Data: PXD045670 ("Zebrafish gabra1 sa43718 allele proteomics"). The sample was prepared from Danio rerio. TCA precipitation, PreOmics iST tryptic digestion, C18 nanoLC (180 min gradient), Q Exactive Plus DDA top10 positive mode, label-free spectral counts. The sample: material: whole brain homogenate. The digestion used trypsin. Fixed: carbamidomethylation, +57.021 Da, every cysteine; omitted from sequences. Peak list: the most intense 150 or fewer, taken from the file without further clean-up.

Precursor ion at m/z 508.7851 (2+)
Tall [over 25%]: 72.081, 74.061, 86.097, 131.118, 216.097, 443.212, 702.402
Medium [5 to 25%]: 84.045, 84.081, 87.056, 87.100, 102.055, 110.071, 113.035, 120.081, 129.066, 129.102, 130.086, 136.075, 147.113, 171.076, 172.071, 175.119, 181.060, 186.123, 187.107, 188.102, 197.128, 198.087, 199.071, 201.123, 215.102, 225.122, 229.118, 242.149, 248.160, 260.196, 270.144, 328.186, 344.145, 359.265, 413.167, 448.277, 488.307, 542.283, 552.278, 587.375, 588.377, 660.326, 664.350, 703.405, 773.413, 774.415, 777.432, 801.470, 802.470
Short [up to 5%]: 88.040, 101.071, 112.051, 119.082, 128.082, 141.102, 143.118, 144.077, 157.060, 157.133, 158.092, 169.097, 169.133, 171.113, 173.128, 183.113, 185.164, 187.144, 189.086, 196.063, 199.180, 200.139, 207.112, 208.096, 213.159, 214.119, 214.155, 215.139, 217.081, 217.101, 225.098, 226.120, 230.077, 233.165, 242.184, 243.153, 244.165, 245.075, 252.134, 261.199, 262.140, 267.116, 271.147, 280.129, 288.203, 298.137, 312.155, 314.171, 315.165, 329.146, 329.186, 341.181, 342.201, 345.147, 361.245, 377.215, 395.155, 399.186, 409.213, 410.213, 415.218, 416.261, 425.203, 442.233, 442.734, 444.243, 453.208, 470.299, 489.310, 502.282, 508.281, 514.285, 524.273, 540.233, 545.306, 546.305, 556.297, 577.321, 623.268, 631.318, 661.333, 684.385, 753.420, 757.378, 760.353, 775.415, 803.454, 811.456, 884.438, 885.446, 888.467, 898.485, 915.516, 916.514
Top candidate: TNVDVEVLK, confident, 99%
Precursor error: +0.7 ppm
Matched intensity: 62%
Backbone bonds with an ion: 8 of 8
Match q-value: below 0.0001
Organism: Danio rerio
Precursor neutral mass: 1015.556 Da
Order not shown by the fragments: none
Explained peaks:
y1: 147.11
y2: 260.20
y3: 359.27
y4: 488.31
y5: 587.38
y6: 702.40
y7: 801.47
y8: 915.52
b2: 216.10
b3: 315.17
b7: 757.38
y1-H2O: 129.10
y1-NH3: 130.09
y2-H2O: 242.18
y4-H2O: 470.30
y6-H2O: 684.39
y8-NH3: 898.49
b2-H2O: 198.09
b2-NH3: 199.07
b3-NH3: 298.14
b4-NH3: 413.17
a1: 74.06
a2: 188.10
int(VL-CO): 185.16
int(NV-CO): 186.12
int(VD-CO): 187.11
int(VE-CO): 201.12
int(VL): 213.16
int(NV): 214.12
int(VD): 215.10
int(VE): 229.12
int(VDV): 314.17
int(VEV): 328.19
int(NVD): 329.15
int(EVL): 342.20
int(DVE): 344.15
int(VDVE): 443.21
imm. V: 72.08
imm. E-H2O: 84.05
imm. K-NH3: 84.08
imm. L/I: 86.10
imm. N: 87.06
imm. D: 88.04
imm. E: 102.06
imm. L/I+i: 87.10
b2+i: 217.10
y2+i: 261.20
int(VEV)+i: 329.19
int(DVE)+i: 345.15
y4+i: 489.31
y5+i: 588.38
y6+i: 703.41
y7+i: 802.47
y8+i: 916.51